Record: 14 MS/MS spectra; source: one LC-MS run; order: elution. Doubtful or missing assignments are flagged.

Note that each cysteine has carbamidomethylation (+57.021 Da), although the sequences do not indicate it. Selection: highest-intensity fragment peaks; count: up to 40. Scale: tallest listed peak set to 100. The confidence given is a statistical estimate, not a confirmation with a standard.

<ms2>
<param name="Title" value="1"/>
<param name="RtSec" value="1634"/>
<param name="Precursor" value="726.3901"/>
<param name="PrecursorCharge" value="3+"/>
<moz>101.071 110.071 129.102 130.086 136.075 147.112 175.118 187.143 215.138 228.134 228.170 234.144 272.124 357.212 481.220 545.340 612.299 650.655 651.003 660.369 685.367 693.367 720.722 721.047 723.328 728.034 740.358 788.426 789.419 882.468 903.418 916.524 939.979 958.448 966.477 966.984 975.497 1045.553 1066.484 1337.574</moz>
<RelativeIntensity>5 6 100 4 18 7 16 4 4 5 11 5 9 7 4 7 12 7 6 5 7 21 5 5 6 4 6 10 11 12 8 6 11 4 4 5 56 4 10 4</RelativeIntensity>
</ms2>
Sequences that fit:
1. VKAN[Deamidated]SVKQEFEKQDELKR (near certain)
Annotated peaks: [(101.071, "imm Q"), (175.118, "y1"), (228.170, "b2"), (545.340, "y4"), (660.369, "y5"), (693.367, "y17^3"), (720.722, "prec-NH3^3"), (788.426, "y6"), (789.419, "y12^2"), (882.468, "y14^2"), (916.524, "y7"), (939.979, "y15^2"), (966.984, "y16-NH3^2"), (975.497, "y16^2"), (1045.553, "y8")]

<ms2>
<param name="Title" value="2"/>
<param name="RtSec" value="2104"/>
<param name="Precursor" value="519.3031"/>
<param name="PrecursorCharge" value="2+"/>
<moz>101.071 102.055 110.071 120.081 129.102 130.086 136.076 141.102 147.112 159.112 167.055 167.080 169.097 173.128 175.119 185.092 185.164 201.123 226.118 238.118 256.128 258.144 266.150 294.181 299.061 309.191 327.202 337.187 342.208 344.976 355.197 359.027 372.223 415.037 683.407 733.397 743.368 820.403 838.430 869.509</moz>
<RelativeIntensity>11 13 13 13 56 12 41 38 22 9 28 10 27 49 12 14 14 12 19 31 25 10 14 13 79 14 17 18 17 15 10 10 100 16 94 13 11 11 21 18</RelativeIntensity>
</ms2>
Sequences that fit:
1. APSVPTIPQK (near certain)
Annotated peaks: [(101.071, "imm Q"), (129.102, "y1-H2O"), (130.086, "y1-NH3"), (141.102, "a2"), (147.112, "y1"), (167.080, "int. PS-H2O"), (169.097, "b2"), (185.092, "int. PS"), (226.118, "int. PQ"), (238.118, "b3-H2O"), (256.128, "b3"), (258.144, "y2-NH3"), (327.202, "a4"), (337.187, "b4-H2O"), (342.208, "y6^2"), (355.197, "b4"), (372.223, "y3"), (683.407, "y6"), (869.509, "y8")]

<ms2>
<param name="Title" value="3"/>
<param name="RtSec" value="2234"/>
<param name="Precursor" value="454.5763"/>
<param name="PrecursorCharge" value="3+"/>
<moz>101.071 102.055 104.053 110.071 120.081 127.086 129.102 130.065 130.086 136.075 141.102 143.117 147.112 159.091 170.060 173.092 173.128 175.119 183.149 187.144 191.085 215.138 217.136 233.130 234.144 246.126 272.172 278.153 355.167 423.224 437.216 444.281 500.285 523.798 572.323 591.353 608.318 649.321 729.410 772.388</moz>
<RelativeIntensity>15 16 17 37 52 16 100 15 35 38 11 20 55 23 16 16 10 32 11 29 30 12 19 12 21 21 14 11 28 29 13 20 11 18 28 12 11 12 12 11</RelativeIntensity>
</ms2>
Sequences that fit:
1. M[Oxidation]APPETKFPLSK (near certain)
Annotated peaks: [(102.055, "imm E"), (104.053, "imm M"), (120.081, "imm F"), (129.102, "y1-H2O"), (130.086, "y1-NH3"), (147.112, "y1"), (191.085, "a2"), (234.144, "y2"), (444.281, "y4"), (523.798, "y9^2"), (572.323, "y10^2"), (591.353, "y5")]

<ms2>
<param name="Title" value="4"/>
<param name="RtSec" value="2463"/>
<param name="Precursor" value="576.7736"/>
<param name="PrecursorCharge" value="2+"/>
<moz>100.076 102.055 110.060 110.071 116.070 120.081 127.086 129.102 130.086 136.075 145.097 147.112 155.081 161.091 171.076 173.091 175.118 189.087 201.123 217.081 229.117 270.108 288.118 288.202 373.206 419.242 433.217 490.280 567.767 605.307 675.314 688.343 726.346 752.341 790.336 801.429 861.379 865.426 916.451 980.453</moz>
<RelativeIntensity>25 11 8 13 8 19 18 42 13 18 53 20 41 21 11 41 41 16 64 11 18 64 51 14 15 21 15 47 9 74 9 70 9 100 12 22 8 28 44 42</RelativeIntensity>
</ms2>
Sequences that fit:
1. ATDIM[Oxidation]DAMLR (near certain)
Annotated peaks: [(145.097, "a2"), (155.081, "b2-H2O"), (173.091, "b2"), (175.118, "y1"), (189.087, "int. TD-CO"), (201.123, "int. DI-CO"), (217.081, "int. TD"), (229.117, "int. DI"), (270.108, "b3-H2O"), (288.118, "b3"), (288.202, "y2"), (419.242, "y3"), (433.217, "y7^2"), (490.280, "y4"), (567.767, "prec-H2O^2"), (605.307, "y5"), (688.343, "y6-CH4SO"), (752.341, "y6"), (801.429, "y7-CH4SO"), (865.426, "y7"), (916.451, "y8-CH4SO"), (980.453, "y8")]

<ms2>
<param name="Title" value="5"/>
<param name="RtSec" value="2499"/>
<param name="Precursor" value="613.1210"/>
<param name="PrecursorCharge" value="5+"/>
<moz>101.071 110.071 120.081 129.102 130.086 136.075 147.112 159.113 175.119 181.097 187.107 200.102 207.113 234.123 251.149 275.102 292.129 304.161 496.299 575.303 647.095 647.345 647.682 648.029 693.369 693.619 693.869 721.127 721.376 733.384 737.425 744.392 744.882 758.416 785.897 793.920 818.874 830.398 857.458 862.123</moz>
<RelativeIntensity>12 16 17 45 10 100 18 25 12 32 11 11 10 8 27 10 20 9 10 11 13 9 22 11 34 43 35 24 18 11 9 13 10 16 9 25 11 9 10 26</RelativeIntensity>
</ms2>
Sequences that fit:
1. YQSVSSTPRDPDKEHLENKLQIHLAR (toss-up)
Annotated peaks: [(101.071, "imm Q"), (110.071, "imm H"), (136.075, "imm Y"), (175.119, "y1"), (275.102, "b2-NH3"), (292.129, "b2"), (496.299, "y4"), (862.123, "y22^3")]

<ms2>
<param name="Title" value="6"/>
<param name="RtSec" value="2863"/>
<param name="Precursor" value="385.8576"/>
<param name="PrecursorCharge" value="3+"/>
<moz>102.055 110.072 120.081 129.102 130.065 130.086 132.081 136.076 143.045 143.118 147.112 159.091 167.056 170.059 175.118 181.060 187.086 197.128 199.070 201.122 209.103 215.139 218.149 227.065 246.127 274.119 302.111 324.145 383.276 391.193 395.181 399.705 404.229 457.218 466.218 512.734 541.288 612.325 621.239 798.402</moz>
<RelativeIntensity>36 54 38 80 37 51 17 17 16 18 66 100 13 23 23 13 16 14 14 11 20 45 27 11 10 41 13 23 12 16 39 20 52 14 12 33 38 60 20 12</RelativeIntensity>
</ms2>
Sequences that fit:
1. LEDWAHWAK (near certain)
Annotated peaks: [(102.055, "imm E"), (110.072, "imm H"), (129.102, "y1-H2O"), (130.086, "y1-NH3"), (147.112, "y1"), (159.091, "imm W"), (201.122, "y2-NH3"), (209.103, "int. AH"), (215.139, "a2"), (218.149, "y2"), (274.119, "int. DW-CO"), (302.111, "int. DW"), (324.145, "int. HW"), (391.193, "y6-NH3^2"), (395.181, "int. WAH"), (399.705, "y6^2"), (404.229, "y3"), (457.218, "y7^2"), (466.218, "int. AHWA"), (512.734, "y8-H2O^2"), (541.288, "y4"), (612.325, "y5"), (798.402, "y6")]

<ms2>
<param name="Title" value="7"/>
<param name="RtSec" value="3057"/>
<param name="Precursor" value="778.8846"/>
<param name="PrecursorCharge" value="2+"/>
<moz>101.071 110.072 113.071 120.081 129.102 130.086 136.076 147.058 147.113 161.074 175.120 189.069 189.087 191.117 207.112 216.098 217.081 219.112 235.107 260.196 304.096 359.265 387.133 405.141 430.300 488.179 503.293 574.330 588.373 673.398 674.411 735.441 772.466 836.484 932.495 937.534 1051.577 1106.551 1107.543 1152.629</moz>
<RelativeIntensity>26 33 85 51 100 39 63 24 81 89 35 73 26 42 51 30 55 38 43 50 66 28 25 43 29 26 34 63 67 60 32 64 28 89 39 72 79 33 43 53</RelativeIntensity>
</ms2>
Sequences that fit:
1. GMDTTNTTFGTAVIK (near certain)
Annotated peaks: [(120.081, "imm F"), (129.102, "y1-H2O"), (130.086, "y1-NH3"), (147.113, "y1"), (161.074, "a2"), (189.069, "b2"), (189.087, "int. DT-CO"), (216.098, "int. TN"), (217.081, "int. DT"), (260.196, "y2"), (304.096, "b3"), (359.265, "y3"), (387.133, "b4-H2O"), (405.141, "b4"), (430.300, "y4"), (488.179, "b5-H2O"), (588.373, "y6"), (735.441, "y7"), (836.484, "y8"), (937.534, "y9"), (1051.577, "y10"), (1152.629, "y11")]

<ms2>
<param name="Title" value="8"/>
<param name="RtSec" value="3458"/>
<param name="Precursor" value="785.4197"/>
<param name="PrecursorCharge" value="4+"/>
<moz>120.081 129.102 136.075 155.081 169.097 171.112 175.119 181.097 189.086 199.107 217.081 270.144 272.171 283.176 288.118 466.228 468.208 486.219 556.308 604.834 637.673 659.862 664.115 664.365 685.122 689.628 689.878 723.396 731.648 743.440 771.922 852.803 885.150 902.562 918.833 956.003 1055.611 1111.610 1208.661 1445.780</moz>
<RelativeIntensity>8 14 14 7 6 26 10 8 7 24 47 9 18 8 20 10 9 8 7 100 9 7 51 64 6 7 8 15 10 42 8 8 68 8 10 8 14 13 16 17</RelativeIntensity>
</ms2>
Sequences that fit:
1. TDAPTPGSNSTPGLRPVPGKPPGVDPLASSLR (very likely)
Annotated peaks: [(155.081, "int. PG"), (169.097, "int. AP"), (171.112, "int. GL"), (175.119, "y1"), (181.097, "int. PT-H2O"), (189.086, "a2"), (199.107, "int. PT"), (217.081, "b2"), (270.144, "int. APT"), (283.176, "int. PGK"), (288.118, "b3"), (466.228, "int. PPGVD"), (468.208, "b5-H2O"), (486.219, "b5"), (556.308, "y11^2"), (604.834, "y12^2"), (743.440, "y7"), (852.803, "y26^3"), (885.150, "y27^3"), (918.833, "y28^3"), (1055.611, "y21^2"), (1111.610, "y11"), (1208.661, "y12")]

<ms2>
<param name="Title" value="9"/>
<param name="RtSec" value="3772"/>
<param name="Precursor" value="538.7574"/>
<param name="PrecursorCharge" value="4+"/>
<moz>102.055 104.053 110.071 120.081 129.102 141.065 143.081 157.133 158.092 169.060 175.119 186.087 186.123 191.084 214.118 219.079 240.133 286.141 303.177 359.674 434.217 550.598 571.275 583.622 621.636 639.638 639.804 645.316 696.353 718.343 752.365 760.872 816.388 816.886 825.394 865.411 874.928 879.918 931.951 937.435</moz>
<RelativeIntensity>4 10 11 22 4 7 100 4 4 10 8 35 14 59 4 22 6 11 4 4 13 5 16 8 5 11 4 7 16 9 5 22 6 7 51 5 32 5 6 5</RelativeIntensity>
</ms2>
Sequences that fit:
1. SMANVEELRQEFFHMQR (near certain)
Annotated peaks: [(102.055, "imm E"), (104.053, "imm M"), (110.071, "imm H"), (120.081, "imm F"), (158.092, "y1-NH3"), (175.119, "y1"), (186.087, "int. AN"), (186.123, "int. NV-CO"), (191.084, "a2"), (214.118, "int. NV"), (219.079, "b2"), (286.141, "y4^2"), (303.177, "y2"), (359.674, "y5^2"), (434.217, "y3"), (550.598, "y12^3"), (571.275, "y4"), (583.622, "y13^3"), (621.636, "y14^3"), (639.804, "y9^2"), (645.316, "y15^3"), (696.353, "y10^2"), (718.343, "y5"), (752.365, "y11-NH3^2"), (760.872, "y11^2"), (816.388, "y12-H2O^2"), (816.886, "y12-NH3^2"), (825.394, "y12^2"), (865.411, "y6"), (874.928, "y13^2"), (931.951, "y14^2")]

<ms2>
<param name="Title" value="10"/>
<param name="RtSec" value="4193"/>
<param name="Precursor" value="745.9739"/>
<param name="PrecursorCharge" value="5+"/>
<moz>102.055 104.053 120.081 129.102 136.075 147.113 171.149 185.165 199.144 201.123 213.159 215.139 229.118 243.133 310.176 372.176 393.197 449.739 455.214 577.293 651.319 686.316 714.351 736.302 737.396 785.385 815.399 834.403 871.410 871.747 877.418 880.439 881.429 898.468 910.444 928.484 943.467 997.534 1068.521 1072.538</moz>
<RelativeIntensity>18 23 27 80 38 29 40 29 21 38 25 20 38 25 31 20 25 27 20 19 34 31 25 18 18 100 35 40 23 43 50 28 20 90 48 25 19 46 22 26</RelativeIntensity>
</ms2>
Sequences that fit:
1. MAKPEEVLVVENDQGEVVREFMKDTDSINLYK (very likely)
Annotated peaks: [(102.055, "imm E"), (104.053, "imm M"), (120.081, "imm F"), (129.102, "y1-H2O"), (136.075, "imm Y"), (147.113, "y1"), (171.149, "int. VV-CO"), (185.165, "int. VL-CO"), (199.144, "int. VV"), (201.123, "int. SI"), (213.159, "int. VL"), (229.118, "int. EV"), (310.176, "y2"), (393.197, "b7^2"), (449.739, "b8^2"), (455.214, "int. PEEV"), (686.316, "b6"), (785.385, "b7"), (834.403, "y21^3"), (877.418, "y22^3"), (880.439, "y14^2"), (898.468, "b8"), (910.444, "y23^3"), (943.467, "y24^3"), (997.534, "b9"), (1068.521, "y9"), (1072.538, "y18^2")]

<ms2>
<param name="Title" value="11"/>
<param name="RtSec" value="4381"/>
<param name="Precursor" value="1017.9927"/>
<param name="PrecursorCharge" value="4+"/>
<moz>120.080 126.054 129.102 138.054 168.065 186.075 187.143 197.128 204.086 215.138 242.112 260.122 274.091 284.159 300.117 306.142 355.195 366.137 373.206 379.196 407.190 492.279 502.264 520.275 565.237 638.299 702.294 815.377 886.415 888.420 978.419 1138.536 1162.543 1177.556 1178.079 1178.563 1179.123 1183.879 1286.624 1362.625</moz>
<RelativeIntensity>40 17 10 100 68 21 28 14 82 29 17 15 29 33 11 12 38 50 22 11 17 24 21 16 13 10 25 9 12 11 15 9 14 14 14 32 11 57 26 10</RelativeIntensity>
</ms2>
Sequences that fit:
1. LTSAFPDSLYECLPAKGTGSAEAVLQNAYQAIHNEM[Oxidation]R (very likely)
Annotated peaks: [(120.080, "imm F"), (187.143, "a2"), (197.128, "b2-H2O"), (215.138, "b2"), (242.112, "int. TSA-H2O"), (260.122, "int. TSA"), (284.159, "b3-H2O"), (300.117, "int. PDS"), (306.142, "int. SAF"), (355.195, "b4-H2O"), (373.206, "b4"), (407.190, "int. TSAF"), (492.279, "a5"), (502.264, "b5-H2O"), (520.275, "b5"), (565.237, "y4"), (638.299, "y5-CH4SO"), (702.294, "y5"), (815.377, "y6"), (886.415, "y7"), (1138.536, "y21^2"), (1183.879, "y32^3"), (1286.624, "y24^2"), (1362.625, "y11")]

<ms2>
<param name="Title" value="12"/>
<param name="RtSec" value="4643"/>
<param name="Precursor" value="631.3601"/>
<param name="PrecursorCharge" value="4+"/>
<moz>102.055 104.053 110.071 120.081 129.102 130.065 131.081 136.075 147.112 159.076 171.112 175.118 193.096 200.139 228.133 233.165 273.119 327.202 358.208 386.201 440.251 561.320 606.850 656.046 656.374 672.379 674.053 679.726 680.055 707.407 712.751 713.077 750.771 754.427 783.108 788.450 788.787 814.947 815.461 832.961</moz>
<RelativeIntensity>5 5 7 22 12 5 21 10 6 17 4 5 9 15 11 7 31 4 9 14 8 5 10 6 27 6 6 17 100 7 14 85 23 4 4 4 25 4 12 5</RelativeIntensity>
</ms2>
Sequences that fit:
1. SANLVAATLGAILN[Deamidated]RLRDNKGTPR (very likely)
Annotated peaks: [(131.081, "a2"), (159.076, "b2"), (171.112, "int. VA"), (175.118, "y1"), (200.139, "int. NL-CO"), (228.133, "int. NL"), (273.119, "b3"), (327.202, "int. NLV"), (358.208, "a4"), (386.201, "b4"), (561.320, "y15^3"), (606.850, "y10^2"), (656.374, "y18^3"), (672.379, "y6"), (680.055, "y19^3"), (713.077, "y20^3"), (750.771, "y21^3"), (788.787, "y22^3"), (832.961, "y15-NH3^2")]

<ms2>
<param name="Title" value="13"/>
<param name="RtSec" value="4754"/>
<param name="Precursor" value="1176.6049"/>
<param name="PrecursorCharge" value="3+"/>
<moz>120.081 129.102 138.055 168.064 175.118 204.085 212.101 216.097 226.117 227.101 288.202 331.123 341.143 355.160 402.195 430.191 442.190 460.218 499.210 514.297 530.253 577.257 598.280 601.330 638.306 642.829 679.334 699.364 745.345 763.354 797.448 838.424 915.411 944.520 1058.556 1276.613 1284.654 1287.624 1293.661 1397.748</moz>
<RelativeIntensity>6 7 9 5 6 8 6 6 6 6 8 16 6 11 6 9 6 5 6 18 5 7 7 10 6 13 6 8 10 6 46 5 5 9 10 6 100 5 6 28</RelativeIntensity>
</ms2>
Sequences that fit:
1. SQDVFSVSTPNLPQESLTSILPENFPVSPELR (very likely)
Annotated peaks: [(120.081, "imm F"), (175.118, "y1"), (212.101, "int. PN"), (216.097, "b2"), (226.117, "int. PQ"), (227.101, "int. PE"), (288.202, "y2"), (331.123, "b3"), (341.143, "int. PEN"), (355.160, "int. PQE"), (402.195, "a4"), (430.191, "b4"), (442.190, "int. PQES"), (514.297, "y4"), (577.257, "b5"), (601.330, "y5"), (642.829, "y11^2"), (679.334, "int. PNLPQE"), (699.364, "y12^2"), (745.345, "b7-H2O"), (763.354, "b7"), (797.448, "y7"), (944.520, "y8"), (1058.556, "y9"), (1284.654, "y11"), (1397.748, "y12")]

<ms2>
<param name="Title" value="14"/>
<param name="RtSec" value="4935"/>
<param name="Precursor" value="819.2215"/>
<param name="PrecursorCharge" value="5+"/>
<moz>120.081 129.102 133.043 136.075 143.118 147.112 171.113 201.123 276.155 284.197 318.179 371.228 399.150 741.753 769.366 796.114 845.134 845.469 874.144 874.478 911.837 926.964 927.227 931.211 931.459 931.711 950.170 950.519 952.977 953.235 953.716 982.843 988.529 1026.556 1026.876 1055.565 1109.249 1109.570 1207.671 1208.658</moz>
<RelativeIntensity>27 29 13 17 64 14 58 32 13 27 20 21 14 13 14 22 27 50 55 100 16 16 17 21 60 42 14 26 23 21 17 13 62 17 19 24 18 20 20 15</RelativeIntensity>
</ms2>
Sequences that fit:
1. AVISPDGECSIDDLSFYVNRLSSLVIQMAHKEIKEK (very likely)
Annotated peaks: [(120.081, "imm F"), (129.102, "y1-H2O"), (133.043, "imm C(cam)"), (136.075, "imm Y"), (143.118, "a2"), (147.112, "y1"), (171.113, "b2"), (201.123, "int. IS"), (276.155, "y2"), (284.197, "b3"), (371.228, "b4"), (399.150, "int. PDGE"), (741.753, "y19^3"), (769.366, "b8"), (796.114, "y20^3"), (845.134, "y21^3"), (845.469, "y21^3 M+1"), (874.144, "y22^3"), (874.478, "y22^3 M+1"), (911.837, "y23^3"), (950.170, "y24^3"), (988.529, "y25^3")]

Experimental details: This one is from Homo sapiens. Experimental condition: material: ejaculated spermatozoa. Proteolysis: trypsin. Fragmentation used: HCD.